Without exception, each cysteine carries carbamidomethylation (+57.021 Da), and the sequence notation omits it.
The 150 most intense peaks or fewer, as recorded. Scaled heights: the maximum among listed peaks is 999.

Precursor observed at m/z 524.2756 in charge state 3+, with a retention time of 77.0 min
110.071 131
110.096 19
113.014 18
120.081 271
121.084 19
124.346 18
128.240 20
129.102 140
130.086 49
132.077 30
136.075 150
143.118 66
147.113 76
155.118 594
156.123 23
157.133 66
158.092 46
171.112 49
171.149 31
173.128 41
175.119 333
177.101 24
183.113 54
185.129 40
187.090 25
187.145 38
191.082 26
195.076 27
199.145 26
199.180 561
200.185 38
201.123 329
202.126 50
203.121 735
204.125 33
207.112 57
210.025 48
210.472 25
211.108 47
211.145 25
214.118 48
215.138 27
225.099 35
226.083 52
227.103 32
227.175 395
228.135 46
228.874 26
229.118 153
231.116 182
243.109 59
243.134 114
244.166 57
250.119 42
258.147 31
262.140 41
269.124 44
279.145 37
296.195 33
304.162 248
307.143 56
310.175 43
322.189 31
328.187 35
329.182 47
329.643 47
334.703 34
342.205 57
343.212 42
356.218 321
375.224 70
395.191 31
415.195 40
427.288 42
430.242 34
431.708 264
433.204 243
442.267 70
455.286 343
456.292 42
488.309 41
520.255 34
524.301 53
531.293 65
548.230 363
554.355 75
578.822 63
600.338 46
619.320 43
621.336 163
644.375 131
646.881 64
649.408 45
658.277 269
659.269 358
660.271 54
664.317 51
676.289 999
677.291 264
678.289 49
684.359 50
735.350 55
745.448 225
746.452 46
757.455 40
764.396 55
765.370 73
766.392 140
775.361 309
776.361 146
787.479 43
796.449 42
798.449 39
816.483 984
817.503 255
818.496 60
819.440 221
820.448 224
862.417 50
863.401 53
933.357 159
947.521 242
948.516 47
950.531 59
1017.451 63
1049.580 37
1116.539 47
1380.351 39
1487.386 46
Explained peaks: y(1) +R at 175.119, y(2) +E at 304.162, y(3) +E at 433.204, y(4) +D at 548.230, y(5) +Q at 676.289, y(6) +V at 775.361, y(8) +NQ at 1017.451, y(9) +V at 1116.539, b(2) +IL at 227.175, b(3) +E at 356.218, b(4) +V at 455.286, b(5) +V at 554.355, b(7) +NQ at 796.449, y(1)-NH3 at 158.092, y(3)-H2O at 415.195, y(5)-H2O at 658.277, y(5)-NH3 at 659.269, y(5)-H2O++ at 329.643, y(11)-NH3++ at 664.317, a(2) at 199.180, a(4) at 427.288, int. EVV-H2O at 310.175, int. EVV at 328.187, a(2) M+1 at 200.185, b(4) M+1 at 456.292, y(5)-NH3 M+1 at 660.271, y(5) M+1 at 677.291, y(5) M+2 at 678.289, y(6) M+1 at 776.361
Likeliest peptide: ILEVVNQVQDEER, 99%
Modified residues: none
Elemental formula: C66H111N19O25
Error: +3.3 ppm
Explained intensity: 39%
Bonds covered: 10 of 12
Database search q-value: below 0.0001
Protein's organism: Mus musculus
Order taken from the database: N6-Q7

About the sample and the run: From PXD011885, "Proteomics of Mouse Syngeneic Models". The analysed material came from Mus musculus. Experimental condition: strain: 4T1; tumor type: breast cancer; extract: membrane-enriched fraction. Digest: trypsin. Recorded with HCD fragmentation (instrument: Q Exactive).